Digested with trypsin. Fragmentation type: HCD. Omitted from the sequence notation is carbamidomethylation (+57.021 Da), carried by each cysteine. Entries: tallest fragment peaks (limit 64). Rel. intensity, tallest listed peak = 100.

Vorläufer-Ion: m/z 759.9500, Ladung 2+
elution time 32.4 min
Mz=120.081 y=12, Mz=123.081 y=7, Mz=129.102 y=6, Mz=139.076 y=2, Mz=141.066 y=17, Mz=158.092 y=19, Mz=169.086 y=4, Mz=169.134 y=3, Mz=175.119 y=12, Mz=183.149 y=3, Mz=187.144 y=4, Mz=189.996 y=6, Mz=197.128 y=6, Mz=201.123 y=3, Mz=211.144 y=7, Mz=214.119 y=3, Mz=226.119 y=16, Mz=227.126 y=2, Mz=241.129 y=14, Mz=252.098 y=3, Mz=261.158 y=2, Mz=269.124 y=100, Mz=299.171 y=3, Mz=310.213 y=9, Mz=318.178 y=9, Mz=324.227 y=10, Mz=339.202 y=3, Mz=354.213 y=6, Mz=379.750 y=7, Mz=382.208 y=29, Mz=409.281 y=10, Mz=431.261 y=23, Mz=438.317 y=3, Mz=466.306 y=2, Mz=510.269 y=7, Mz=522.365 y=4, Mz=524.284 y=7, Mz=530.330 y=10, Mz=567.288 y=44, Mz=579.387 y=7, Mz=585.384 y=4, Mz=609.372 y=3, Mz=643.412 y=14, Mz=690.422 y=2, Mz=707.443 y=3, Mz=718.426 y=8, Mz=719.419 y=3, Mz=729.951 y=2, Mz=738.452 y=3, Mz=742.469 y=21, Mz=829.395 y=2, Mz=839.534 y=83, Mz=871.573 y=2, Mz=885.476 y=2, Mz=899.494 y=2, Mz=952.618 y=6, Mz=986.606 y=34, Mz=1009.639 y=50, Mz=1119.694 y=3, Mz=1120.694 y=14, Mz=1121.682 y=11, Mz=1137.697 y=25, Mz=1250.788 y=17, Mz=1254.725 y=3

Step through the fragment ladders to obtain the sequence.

Converting the precursor at m/z 759.9500 (2+) to neutral mass gives 1517.885 Da.

In the y series, reading runs from the C-terminus and begins at water plus a proton (19.018):
y2 261.158: +242.140 = a gap that may be E + L/I, or K + N (this step gives no order)
y3 318.178: +57.020 = G
y4 431.261: +113.083 = L/I
y5 530.330: +99.069 = V
y6 643.412: +113.082 = L/I
y8 839.534: +196.122 = a gap that may be P + V (this step gives no order)
y9 952.618: +113.084 = L/I
y10 1009.639: +57.021 = G
y11 1137.697: +128.058 = Q
y12 1250.788: +113.091 = L/I
Taking the last y ion from MH+ leaves 268.10 = a gap that may be H + M (this step gives no order)

Reading the b ions from the N-terminus, with a proton (1.007) as the start:
b1 141.066: +140.059 = P with the terminal +43.01
b2 269.124: +128.058 = Q
b3 382.208: +113.084 = L/I
b4 510.269: +128.061 = Q
b5 567.288: +57.019 = G

These steps get as far as (carb)-PQLQGL(196.122 Da)LVLG(242.140 Da), leaving the gaps open. Any L could be I.

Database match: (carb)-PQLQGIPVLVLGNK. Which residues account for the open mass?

Gap 196.122 -> PV (196.121)
Gap 242.140 -> NK (242.138)
Calculated mass 1517.893 Da; observed 1517.885 Da.

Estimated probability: 0.99
Fragment annotation: b2 at 269.124 | y8 at 839.534 | y10 at 1009.639 | b5 at 567.288 | b3 at 382.208 | y11 at 1137.697 | y4 at 431.261 | b1 at 141.066 | y12 at 1250.788 | y6 at 643.412 | a2 at 241.129 | internal PVLV at 409.281 | y5 at 530.330 | internal IPV at 310.213 | y3 at 318.178 | internal PVLVLG at 579.387 | internal IP at 211.144 | b4 at 510.269 | y1-H2O at 129.102 | y9 at 952.618 | internal PV at 197.128 | a3 at 354.213 | internal PVLVL at 522.365 | b2-NH3 at 252.098 | internal IP-CO at 183.149 | internal PV-CO at 169.134 | internal LQG at 299.171 | y2 at 261.158